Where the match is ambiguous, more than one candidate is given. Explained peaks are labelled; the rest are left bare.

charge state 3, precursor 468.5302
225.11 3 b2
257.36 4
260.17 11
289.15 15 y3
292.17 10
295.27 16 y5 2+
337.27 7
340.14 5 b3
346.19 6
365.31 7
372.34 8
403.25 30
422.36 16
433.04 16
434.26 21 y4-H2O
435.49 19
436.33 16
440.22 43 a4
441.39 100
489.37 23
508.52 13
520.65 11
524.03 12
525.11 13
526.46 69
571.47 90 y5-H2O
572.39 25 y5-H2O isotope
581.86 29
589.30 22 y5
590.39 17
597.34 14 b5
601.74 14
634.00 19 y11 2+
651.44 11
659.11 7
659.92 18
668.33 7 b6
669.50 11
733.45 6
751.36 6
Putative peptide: HSDQEAM[Oxidation]HYGGR [0.99]
Mods: oxidation on M7 | Chemical formula: C56H82N20O21S | Calculated mass: 1402.5684 Da | Explained intensity: 36% | Observed mass: 1402.569 Da | Order not shown by the fragments: Q4-E5, H8-Y9, G10-R12

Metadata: The sample derives from Arabidopsis thaliana. enzyme=trypsin. These spectra were measured on LTQ Orbitrap Velos. Fragments were measured at unit resolution, so match them within 0.5 m/z.